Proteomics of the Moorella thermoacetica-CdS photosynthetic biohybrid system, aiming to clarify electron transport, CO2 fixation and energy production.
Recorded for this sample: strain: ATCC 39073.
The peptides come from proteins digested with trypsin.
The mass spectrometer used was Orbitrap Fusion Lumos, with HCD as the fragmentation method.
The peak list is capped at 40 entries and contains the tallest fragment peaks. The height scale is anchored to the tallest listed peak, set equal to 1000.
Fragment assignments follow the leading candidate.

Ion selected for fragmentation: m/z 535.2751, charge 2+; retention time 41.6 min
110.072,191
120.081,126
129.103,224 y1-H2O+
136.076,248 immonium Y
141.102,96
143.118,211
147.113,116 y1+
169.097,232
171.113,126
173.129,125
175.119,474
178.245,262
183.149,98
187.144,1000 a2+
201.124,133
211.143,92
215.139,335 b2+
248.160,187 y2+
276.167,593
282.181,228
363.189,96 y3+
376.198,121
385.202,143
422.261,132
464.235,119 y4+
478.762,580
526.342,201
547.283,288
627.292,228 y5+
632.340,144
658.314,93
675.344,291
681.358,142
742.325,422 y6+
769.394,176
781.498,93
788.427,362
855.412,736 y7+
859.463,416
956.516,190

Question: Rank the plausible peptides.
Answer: TLIDYTDTK (99%)